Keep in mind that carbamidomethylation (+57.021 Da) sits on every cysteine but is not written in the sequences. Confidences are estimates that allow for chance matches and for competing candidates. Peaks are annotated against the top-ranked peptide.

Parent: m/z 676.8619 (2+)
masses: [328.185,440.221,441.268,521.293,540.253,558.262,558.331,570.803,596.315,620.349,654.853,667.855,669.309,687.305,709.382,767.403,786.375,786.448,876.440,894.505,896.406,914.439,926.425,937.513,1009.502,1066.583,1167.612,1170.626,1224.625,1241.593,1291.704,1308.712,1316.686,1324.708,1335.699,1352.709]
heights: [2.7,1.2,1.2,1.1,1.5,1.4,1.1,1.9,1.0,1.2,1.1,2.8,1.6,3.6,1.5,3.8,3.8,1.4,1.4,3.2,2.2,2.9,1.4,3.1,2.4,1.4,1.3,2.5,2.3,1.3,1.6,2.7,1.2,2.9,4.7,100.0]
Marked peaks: 767.403 -> y7, 937.513 -> y9 +GL, 1167.612 -> y11 +TE, 1224.625 -> y12 +G, 667.855 -> parent-H2O^2, 1352.709 -> parent
Call: KGTEGLGFSITSR, 90%
Modified residues: none; Formula: C58H97N17O20; Monoisotopic mass: 1351.7096 Da; Mass error: -0.2 ppm; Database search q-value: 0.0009; Measured neutral mass: 1351.709 Da; Order not shown by the fragments: T3-E4, G5-L6, G7-R13

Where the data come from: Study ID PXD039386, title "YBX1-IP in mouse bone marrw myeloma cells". Origin (species): Mus musculus. Proteolysis was carried out with trypsin. MS instrument: Q Exactive HF | fragmentation: CID.